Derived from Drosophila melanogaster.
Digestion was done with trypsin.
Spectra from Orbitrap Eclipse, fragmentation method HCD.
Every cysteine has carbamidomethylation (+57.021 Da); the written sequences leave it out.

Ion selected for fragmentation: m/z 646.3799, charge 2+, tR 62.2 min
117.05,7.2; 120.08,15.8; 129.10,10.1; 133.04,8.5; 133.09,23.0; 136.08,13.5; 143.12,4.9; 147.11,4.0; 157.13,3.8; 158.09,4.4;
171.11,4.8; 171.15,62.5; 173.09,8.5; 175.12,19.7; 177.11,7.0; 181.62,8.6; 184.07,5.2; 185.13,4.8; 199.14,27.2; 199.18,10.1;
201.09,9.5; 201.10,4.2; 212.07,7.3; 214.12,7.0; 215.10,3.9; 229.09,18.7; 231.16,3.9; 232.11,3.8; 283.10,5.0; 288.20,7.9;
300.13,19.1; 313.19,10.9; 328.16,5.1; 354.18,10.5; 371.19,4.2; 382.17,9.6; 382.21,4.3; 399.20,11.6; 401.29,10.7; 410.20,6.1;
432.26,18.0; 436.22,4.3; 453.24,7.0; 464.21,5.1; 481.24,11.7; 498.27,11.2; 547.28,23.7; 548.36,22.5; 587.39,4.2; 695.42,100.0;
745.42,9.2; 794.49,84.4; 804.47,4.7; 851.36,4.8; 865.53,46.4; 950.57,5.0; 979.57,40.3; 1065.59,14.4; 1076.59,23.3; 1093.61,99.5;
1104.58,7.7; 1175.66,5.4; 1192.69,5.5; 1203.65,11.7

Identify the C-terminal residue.
Arginine, i.e. R.

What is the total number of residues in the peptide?
A total of 11 residues.

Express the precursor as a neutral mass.
1290.745 Da, the result of (m/z minus 1.00728) times 2.

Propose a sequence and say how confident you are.
#1 VVNNAVFFLIR | 99%

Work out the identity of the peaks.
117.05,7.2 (?); 120.08,15.8 (F immonium); 129.10,10.1 (?); 133.04,8.5 (?); 133.09,23.0 (?); 136.08,13.5 (?); 143.12,4.9 (internal-AV-CO); 147.11,4.0 (?); 157.13,3.8 (?); 158.09,4.4 (y1-NH3);
171.11,4.8 (internal-AV); 171.15,62.5 (a2); 173.09,8.5 (?); 175.12,19.7 (y1); 177.11,7.0 (?); 181.62,8.6 (?); 184.07,5.2 (?); 185.13,4.8 (?); 199.14,27.2 (b2); 199.18,10.1 (?);
201.09,9.5 (?); 201.10,4.2 (internal-NN-CO); 212.07,7.3 (?); 214.12,7.0 (internal-VN); 215.10,3.9 (?); 229.09,18.7 (internal-NN); 231.16,3.9 (?); 232.11,3.8 (?); 283.10,5.0 (?); 288.20,7.9 (y2);
300.13,19.1 (internal-NNA); 313.19,10.9 (b3); 328.16,5.1 (internal-VNN); 354.18,10.5 (?); 371.19,4.2 (?); 382.17,9.6 (?); 382.21,4.3 (?); 399.20,11.6 (internal-VNNA); 401.29,10.7 (y3); 410.20,6.1 (b4-NH3);
432.26,18.0 (?); 436.22,4.3 (?); 453.24,7.0 (?); 464.21,5.1 (?); 481.24,11.7 (b5-NH3); 498.27,11.2 (b5); 547.28,23.7 (?); 548.36,22.5 (y4); 587.39,4.2 (?); 695.42,100.0 (y5);
745.42,9.2 (?); 794.49,84.4 (y6); 804.47,4.7 (?); 851.36,4.8 (?); 865.53,46.4 (y7); 950.57,5.0 (?); 979.57,40.3 (y8); 1065.59,14.4 (?); 1076.59,23.3 (y9-NH3); 1093.61,99.5 (y9);
1104.58,7.7 (?); 1175.66,5.4 (y10-NH3); 1192.69,5.5 (y10); 1203.65,11.7 (?)